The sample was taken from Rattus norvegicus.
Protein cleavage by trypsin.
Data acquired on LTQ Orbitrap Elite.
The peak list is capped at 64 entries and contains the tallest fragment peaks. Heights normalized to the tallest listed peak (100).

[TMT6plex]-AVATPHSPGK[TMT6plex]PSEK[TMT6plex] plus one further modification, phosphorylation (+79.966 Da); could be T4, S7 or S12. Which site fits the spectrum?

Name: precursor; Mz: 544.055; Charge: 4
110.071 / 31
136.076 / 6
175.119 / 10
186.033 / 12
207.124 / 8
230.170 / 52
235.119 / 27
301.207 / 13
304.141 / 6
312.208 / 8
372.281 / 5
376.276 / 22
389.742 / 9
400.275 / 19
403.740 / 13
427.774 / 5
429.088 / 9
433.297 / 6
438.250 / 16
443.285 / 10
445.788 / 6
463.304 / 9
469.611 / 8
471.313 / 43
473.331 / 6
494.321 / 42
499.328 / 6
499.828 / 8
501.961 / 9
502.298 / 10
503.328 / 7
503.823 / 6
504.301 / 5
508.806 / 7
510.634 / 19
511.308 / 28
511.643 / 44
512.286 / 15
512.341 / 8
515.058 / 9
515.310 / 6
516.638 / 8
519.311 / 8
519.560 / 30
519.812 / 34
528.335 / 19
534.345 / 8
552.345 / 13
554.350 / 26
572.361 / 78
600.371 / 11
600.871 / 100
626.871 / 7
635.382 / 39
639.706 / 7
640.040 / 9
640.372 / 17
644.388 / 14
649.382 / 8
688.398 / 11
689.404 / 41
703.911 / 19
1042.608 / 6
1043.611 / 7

S7 bears the modification, and the peptide is [TMT6plex]-AVATPHS[Phospho]PGK[TMT6plex]PSEK[TMT6plex]. Ion(s) b6^2 at 403.740 and b4 at 572.361: match for S7, no match for T4. On the basis of y6^2 at 552.345, y7^2 at 600.871 and y4 at 689.404, the site that fits is S7, not S12.

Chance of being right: 0.99
What each peak is: Imm-H = 110.07, int. PH-28 = 207.12, tag ion = 230.17, int. PH = 235.12, b1 = 301.21, a2 = 372.28, y1 = 376.28, b2 = 400.28, b6^2 = 403.74, b7-98^2 = 438.25, b3 = 471.31, int. PGK[TMT6plex] = 512.34, p-98^4 = 519.56, p-98^4 isotope = 519.81, y6^2 = 552.35, b4-18 = 554.35, b4 = 572.36, y7^2 = 600.87, y8-98^2 = 635.38, y4 = 689.40, y9-98^2 = 703.91